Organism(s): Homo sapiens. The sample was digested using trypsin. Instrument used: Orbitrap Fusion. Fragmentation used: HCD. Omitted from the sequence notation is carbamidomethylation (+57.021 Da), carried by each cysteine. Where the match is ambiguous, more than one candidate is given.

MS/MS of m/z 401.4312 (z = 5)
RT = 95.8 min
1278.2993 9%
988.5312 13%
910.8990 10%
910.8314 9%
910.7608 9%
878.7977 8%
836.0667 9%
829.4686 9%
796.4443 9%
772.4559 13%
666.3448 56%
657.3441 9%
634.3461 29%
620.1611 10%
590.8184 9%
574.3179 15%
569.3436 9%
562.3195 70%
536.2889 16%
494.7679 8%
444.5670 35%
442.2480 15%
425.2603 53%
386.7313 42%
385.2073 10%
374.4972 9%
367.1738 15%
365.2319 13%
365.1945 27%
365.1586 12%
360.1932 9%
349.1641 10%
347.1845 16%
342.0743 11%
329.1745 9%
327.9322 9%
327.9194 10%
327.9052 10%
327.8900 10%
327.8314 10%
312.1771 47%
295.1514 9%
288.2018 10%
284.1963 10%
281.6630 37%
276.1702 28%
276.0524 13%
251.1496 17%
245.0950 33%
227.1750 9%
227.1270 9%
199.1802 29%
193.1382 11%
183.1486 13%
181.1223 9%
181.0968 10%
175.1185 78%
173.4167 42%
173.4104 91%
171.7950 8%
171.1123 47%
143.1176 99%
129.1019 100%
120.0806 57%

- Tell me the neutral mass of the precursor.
  Computed: 2002.120 Da. Method: (m/z − 1.00728) × 5.

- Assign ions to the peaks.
  120.0806	immonium F
143.1176	a2
171.1123	b2
175.1185	y1
199.1802	int(IL-CO)
227.1750	int(IL)
245.0950	int(PM[+15.9949])
251.1496	int(IH)
276.1702	int(FK)
281.6630	y4^2
284.1963	b3
295.1514	y2-NH3
312.1771	y2
386.7313	y6^2
425.2603	y3
442.2480	y7-H2O^2
444.5670	y11^3
494.7679	y8^2
536.2889	y13^3
562.3195	y4
634.3461	y11-CH4SO^2
657.3441	y11-H2O^2
666.3448	y11^2
772.4559	y6
988.5312	y8

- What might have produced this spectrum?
  AVILFKPM[+15.9949]VSEPIHIHR [99%]

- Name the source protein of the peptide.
  Inositol hexakisphosphate and diphosphoinositol-pentakisphosphate kinase 2 (PPIP5K2, O43314), residues 944 to 960.